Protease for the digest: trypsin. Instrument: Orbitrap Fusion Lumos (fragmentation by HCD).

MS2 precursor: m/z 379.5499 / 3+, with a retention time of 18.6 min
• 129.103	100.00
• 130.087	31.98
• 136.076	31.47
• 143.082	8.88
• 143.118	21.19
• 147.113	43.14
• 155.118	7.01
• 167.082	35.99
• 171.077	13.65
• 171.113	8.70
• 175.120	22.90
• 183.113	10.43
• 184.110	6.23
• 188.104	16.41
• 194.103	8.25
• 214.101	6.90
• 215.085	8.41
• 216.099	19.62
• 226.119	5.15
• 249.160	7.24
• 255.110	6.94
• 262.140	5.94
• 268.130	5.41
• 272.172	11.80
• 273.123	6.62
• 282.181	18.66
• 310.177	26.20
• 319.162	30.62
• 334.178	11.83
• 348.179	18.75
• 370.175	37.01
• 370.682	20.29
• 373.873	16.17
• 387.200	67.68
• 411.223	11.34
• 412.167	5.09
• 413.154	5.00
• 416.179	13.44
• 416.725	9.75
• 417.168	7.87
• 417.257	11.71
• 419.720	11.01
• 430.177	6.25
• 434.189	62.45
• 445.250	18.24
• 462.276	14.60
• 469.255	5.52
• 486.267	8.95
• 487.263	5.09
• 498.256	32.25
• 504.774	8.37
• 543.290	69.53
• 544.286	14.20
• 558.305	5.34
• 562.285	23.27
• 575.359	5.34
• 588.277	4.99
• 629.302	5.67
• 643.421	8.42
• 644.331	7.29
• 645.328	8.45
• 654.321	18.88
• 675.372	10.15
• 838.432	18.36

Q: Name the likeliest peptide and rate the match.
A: KAVYIKN[Deamidated]GDK, high, 99%

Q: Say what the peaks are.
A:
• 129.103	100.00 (y1-H2O)
• 130.087	31.98 (y1-NH3)
• 136.076	31.47 (Imm-Y)
• 143.082	8.88 (?)
• 143.118	21.19 (?)
• 147.113	43.14 (y1)
• 155.118	7.01 (?)
• 167.082	35.99 (?)
• 171.077	13.65 (?)
• 171.113	8.70 (?)
• 175.120	22.90 (?)
• 183.113	10.43 (b2-NH3)
• 184.110	6.23 (?)
• 188.104	16.41 (?)
• 194.103	8.25 (?)
• 214.101	6.90 (?)
• 215.085	8.41 (?)
• 216.099	19.62 (?)
• 226.119	5.15 (?)
• 249.160	7.24 (?)
• 255.110	6.94 (?)
• 262.140	5.94 (y2)
• 268.130	5.41 (?)
• 272.172	11.80 (?)
• 273.123	6.62 (?)
• 282.181	18.66 (b3-NH3)
• 310.177	26.20 (?)
• 319.162	30.62 (y3)
• 334.178	11.83 (AVY internal)
• 348.179	18.75 (?)
• 370.175	37.01 (?)
• 370.682	20.29 (?)
• 373.873	16.17 (p-NH3+++)
• 387.200	67.68 (?)
• 411.223	11.34 (?)
• 412.167	5.09 (?)
• 413.154	5.00 (?)
• 416.179	13.44 (y4-H2O)
• 416.725	9.75 (?)
• 417.168	7.87 (y4-NH3)
• 417.257	11.71 (?)
• 419.720	11.01 (y7++)
• 430.177	6.25 (?)
• 434.189	62.45 (y4)
• 445.250	18.24 (b4-NH3)
• 462.276	14.60 (b4)
• 469.255	5.52 (y8++)
• 486.267	8.95 (?)
• 487.263	5.09 (?)
• 498.256	32.25 (?)
• 504.774	8.37 (y9++)
• 543.290	69.53 (?)
• 544.286	14.20 (?)
• 558.305	5.34 (?)
• 562.285	23.27 (y5)
• 575.359	5.34 (b5)
• 588.277	4.99 (?)
• 629.302	5.67 (?)
• 643.421	8.42 (?)
• 644.331	7.29 (?)
• 645.328	8.45 (?)
• 654.321	18.88 (?)
• 675.372	10.15 (y6)
• 838.432	18.36 (y7)

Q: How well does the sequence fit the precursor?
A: Compared with the calculated m/z (379.5485), the error amounts to +3.6 ppm.

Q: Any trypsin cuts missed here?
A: 2, on the C-terminal side of K1 and K6.

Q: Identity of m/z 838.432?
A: The peak at m/z 838.432 belongs to y7, i.e. the last 7 residues (YIKNGDK), charge 1+.